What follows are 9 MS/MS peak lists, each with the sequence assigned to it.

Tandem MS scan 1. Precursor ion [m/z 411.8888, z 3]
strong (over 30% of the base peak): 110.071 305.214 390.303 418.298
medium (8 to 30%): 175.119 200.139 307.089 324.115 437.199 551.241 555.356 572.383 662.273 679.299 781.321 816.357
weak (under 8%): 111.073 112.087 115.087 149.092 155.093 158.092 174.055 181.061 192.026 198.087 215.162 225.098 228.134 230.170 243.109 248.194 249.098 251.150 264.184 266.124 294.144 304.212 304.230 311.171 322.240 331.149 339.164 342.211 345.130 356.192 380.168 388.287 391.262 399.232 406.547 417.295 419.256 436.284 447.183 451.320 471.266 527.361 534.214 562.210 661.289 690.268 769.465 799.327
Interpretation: [+304.2071]-LHQNIC[+45.9877]R, probability 90%
Fragment annotation: y1 at 175.12; y2 at 324.12; y3 at 437.20; y4 at 551.24; y5 at 679.30; y6 at 816.36; b1 at 418.30; b2 at 555.36; b3^2 at 342.21; b4^2 at 399.23; y1-NH3 at 158.09; y2-NH3 at 307.09; y4-NH3 at 534.21; y5-NH3 at 662.27; y6-NH3 at 799.33; a1 at 390.30; a2 at 527.36; internal NI-CO at 200.14; internal NI at 228.13; internal QN at 243.11; internal HQ at 266.12; internal QNI at 356.19; internal HQN at 380.17; imm H at 110.07; imm R-NH3 at 112.09; intact tag at 305.21; imm H 13C at 111.07

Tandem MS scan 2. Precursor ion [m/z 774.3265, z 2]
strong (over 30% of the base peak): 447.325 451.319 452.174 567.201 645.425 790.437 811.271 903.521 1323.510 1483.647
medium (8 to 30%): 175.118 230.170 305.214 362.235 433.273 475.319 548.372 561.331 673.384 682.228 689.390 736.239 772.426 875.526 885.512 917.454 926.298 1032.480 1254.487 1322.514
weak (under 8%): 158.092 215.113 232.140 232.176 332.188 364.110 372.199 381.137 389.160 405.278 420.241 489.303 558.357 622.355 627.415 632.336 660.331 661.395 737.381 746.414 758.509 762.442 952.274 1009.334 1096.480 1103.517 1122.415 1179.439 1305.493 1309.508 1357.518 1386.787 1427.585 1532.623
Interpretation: [+304.2071]-GIM[+15.9949]DEDDAC[+45.9877]GR, probability 90%
Fragment annotation: y1 at 175.12; y2 at 232.14; y3 at 381.14; y4 at 452.17; y5 at 567.20; y6 at 682.23; y7 at 811.27; y8 at 926.30; b1 at 362.24; b2 at 475.32; b3 at 622.36; b4 at 737.38; b7 at 1096.48; y1-NH3 at 158.09; y2-NH3 at 215.11; y3-NH3 at 364.11; y9-CH4SO at 1009.33; y10-CH4SO at 1122.42; b3-CH4SO at 558.36; b4-CH4SO at 673.38; b6-CH4SO at 917.45; b7-CH4SO at 1032.48; b8-CH4SO at 1103.52; a2 at 447.33; intact tag at 305.21

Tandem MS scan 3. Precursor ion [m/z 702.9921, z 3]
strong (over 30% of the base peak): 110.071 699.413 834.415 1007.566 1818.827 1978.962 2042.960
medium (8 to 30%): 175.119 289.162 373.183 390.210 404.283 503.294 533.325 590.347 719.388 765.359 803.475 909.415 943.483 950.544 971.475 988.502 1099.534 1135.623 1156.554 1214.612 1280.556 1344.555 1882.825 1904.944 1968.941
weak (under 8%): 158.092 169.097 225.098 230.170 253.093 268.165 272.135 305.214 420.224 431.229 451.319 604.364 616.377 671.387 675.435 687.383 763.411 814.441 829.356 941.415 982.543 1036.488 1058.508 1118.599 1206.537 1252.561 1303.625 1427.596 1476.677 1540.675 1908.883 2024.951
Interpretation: [+304.2071]-C[+45.9877]M[+15.9949]LDRDEDM[+15.9949]LITGGR, probability 90%
Fragment annotation: y1 at 175.12; y3 at 289.16; y4 at 390.21; y5 at 503.29; y6 at 616.38; y7 at 763.41; b4 at 829.36; b8 at 1344.56; y1-NH3 at 158.09; y3-NH3 at 272.14; y4-NH3 at 373.18; y7-CH4SO at 699.41; y8-CH4SO at 814.44; y9-CH4SO at 943.48; y10-CH4SO at 1058.51; y11-CH4SO at 1214.61; b4-CH4SO at 765.36; b6-CH4SO at 1036.49; b8-CH4SO at 1280.56; b9-CH4SO at 1427.60; b10-CH4SO at 1540.68; intact tag at 305.21

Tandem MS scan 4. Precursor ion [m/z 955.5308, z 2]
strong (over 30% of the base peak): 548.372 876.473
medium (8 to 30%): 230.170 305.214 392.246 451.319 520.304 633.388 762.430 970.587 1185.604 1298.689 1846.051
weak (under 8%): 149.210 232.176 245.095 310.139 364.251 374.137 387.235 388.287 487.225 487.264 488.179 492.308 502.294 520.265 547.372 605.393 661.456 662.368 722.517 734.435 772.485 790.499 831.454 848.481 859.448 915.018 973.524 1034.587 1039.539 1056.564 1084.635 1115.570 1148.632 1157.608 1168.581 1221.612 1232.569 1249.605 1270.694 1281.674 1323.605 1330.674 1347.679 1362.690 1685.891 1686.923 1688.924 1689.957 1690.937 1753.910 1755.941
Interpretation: [TMTpro]-SQLENPM[Oxidation]EIPK[TMTpro], probability 99%
Fragment annotation: y1 at 451.32; y2 at 548.37; y3 at 661.46; y4 at 790.50; y6 at 1034.59; y7 at 1148.63; b1 at 392.25; b2 at 520.30; b3 at 633.39; b4 at 762.43; b5 at 876.47; b6 at 973.52; b8 at 1249.61; b9 at 1362.69; y4-H2O at 772.49; y6-CH4SO at 970.59; y7-CH4SO at 1084.64; b2-H2O at 502.29; b5-NH3 at 859.45; b7-CH4SO at 1056.56; b8-CH4SO at 1185.60; b8-NH3 at 1232.57; b9-CH4SO at 1298.69; a1 at 364.25; a2 at 492.31; a3 at 605.39; a4 at 734.44; a5 at 848.48; a8 at 1221.61; internal PM[Oxidation] at 245.10; internal PM[Oxidation]E at 374.14; internal PM[Oxidation]EI at 487.23; internal ENPM[Oxidation] at 488.18; intact tag at 305.21

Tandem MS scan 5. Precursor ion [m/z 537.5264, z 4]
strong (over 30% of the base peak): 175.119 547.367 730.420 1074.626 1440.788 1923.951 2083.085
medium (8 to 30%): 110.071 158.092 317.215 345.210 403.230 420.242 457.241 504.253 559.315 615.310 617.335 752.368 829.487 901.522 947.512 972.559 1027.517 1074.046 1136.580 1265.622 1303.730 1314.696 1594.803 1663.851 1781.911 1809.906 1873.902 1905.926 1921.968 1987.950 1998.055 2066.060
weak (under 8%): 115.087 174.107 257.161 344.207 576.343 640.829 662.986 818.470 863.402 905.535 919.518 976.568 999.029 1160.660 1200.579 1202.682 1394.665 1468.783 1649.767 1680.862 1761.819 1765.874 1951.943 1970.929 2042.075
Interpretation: [TMTpro]-DRLEEVREHM[Oxidation]EEVR, probability 99%
Fragment annotation: y1 at 175.12; y3 at 403.23; y9 at 1200.58; b1 at 420.24; b2 at 576.34; b4 at 818.47; b5 at 947.51; b7 at 1202.68; b9 at 1468.78; b12 at 1873.90; y1-NH3 at 158.09; y2-NH3 at 257.16; y5-CH4SO at 615.31; y6-CH4SO at 752.37; y9-CH4SO at 1136.58; y10-CH4SO at 1265.62; y11-CH4SO at 1394.67; y13-CH4SO at 1663.85; b2-NH3 at 559.32; b8-NH3 at 1314.70; b11-CH4SO at 1680.86; b12-CH4SO at 1809.91; a5 at 919.52; a9 at 1440.79; p^2 at 1074.05; imm H at 110.07

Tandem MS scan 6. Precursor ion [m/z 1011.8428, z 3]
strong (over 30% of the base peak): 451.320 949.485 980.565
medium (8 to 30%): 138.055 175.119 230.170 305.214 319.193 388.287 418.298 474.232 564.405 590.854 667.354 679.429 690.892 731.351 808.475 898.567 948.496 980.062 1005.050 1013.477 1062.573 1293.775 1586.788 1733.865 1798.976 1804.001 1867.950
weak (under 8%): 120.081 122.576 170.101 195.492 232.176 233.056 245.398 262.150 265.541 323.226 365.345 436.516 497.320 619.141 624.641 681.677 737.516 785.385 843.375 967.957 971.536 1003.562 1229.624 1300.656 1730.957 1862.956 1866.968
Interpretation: [+304.2071]-K[+304.2071]QQADSNC[+45.9877]GFAEEYEDLK[+304.2071], probability 90%
Fragment annotation: y1 at 451.32; y2 at 564.41; y3 at 679.43; y4 at 808.48; y5 at 971.54; y7 at 1229.62; y8 at 1300.66; b1 at 737.52; b3^2 at 497.32; b7^2 at 690.89; b9 at 1586.79; b10 at 1733.87; b9-NH3^2 at 785.39; imm F at 120.08; intact tag at 305.21

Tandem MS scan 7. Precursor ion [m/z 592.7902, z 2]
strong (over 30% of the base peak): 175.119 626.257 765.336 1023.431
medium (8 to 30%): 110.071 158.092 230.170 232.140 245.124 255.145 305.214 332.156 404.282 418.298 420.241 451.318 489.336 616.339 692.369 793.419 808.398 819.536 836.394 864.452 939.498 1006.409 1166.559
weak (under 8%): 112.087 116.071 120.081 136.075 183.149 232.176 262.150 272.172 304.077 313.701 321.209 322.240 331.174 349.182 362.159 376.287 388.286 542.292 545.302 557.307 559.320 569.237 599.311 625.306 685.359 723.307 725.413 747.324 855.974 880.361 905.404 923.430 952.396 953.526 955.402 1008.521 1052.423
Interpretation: [+304.2071]-DC[+45.9877]GPLSSR, probability 90%
Fragment annotation: y1 at 175.12; y2 at 262.15; y3 at 349.18; y5 at 559.32; y6 at 616.34; y7 at 765.34; b1 at 420.24; b2 at 569.24; b3 at 626.26; b4 at 723.31; b5 at 836.39; b6 at 923.43; y1-NH3 at 158.09; y2-NH3 at 245.12; y3-H2O at 331.17; y3-NH3 at 332.16; y5-NH3 at 542.29; y6-NH3 at 599.31; y7-H2O at 747.32; a5 at 808.40; internal C[+45.9877]GP at 304.08; imm R-NH3 at 112.09; intact tag at 305.21

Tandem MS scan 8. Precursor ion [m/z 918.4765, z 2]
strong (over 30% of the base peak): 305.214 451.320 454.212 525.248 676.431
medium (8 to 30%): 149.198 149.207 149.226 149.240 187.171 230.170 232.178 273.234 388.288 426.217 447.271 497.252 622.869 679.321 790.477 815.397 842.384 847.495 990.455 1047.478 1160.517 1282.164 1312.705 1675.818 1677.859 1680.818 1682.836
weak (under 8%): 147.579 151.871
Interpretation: [+304.2071]-C[+45.9877]APGYFGNPQK[+304.2071], probability 90%
Fragment annotation: y1 at 451.32; y3 at 676.43; y4 at 790.48; y5 at 847.50; b1 at 454.21; b2 at 525.25; b4 at 679.32; b5 at 842.38; b8 at 1160.52; a1 at 426.22; a2 at 497.25; intact tag at 305.21

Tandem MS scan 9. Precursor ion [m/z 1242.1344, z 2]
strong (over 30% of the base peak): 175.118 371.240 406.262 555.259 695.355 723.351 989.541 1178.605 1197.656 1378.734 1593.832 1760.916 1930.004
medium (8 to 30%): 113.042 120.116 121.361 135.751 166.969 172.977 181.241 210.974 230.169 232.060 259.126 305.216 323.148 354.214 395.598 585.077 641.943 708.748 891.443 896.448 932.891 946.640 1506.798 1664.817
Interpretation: [+304.2071]-TC[+45.9877]PAPASGASLTSPSASYIPVR, probability 90%
Fragment annotation: y1 at 175.12; y3 at 371.24; y9 at 989.54; y18 at 1760.92; b1 at 406.26; b2 at 555.26; b4 at 723.35; b6 at 891.44; y3-NH3 at 354.21; a4 at 695.36; intact tag at 305.22

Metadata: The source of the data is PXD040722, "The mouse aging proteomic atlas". Sample from Mus musculus. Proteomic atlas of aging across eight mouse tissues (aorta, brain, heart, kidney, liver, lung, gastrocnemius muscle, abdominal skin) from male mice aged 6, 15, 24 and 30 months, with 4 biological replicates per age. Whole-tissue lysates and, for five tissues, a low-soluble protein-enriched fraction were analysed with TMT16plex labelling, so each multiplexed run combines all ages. Peptides were generated by digestion with trypsin. Mass spectrometer: Orbitrap Fusion Lumos.